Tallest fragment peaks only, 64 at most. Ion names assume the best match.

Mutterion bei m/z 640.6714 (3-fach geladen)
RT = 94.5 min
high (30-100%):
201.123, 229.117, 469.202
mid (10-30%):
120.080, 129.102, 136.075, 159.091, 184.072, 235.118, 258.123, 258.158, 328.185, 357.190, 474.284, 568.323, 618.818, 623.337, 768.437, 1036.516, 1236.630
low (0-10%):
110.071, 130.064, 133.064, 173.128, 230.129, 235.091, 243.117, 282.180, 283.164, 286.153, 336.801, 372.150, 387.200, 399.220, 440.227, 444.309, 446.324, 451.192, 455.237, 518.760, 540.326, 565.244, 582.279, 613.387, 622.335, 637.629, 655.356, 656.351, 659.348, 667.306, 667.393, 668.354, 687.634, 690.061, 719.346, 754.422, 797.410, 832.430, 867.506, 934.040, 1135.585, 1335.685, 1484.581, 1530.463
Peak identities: 235.091: y2, 372.150: y3, 469.202: y4, 582.279: y5, 719.346: y6, 832.430: y7, 1036.516: y9, 518.760: y9++, 1135.585: y10, 1236.630: y11, 618.818: y11++, 668.354: y12++, 229.117: b2, 328.185: b3, 399.220: b4, 451.192: y4-H2O, 659.348: y12-H2O++, 201.123: a2, 230.129: internal AW-CO, 235.118: internal PH, 258.123: internal AW, 258.158: internal WV-CO, 286.153: internal WV, 357.190: internal VAW, 387.200: internal WVT, 455.237: internal GFLH, 110.071: imm(H), 120.080: imm(F), 159.091: imm(W)
Interpretation: DLVAWVTVGFLHIPHSE, 99%
PTMs: none; Molecular formula: C91H134N22O24; Calculated monoisotopic mass: 1918.9941 Da; Precursor error: -0.9 ppm; Matched intensity: 63%; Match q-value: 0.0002; Neutral mass: 1918.992 Da

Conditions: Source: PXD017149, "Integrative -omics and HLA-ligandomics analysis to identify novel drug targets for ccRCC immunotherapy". Taxonomy: Homo sapiens. Sample conditions: material: tumor tissue; clinical group: clear cell renal cell carcinoma; extract: HLA class II peptides (Tü39 and L243 immunoprecipitation). Undigested sample; no protease applied. The instrument in this experiment was LTQ Orbitrap; ions were fragmented by HCD.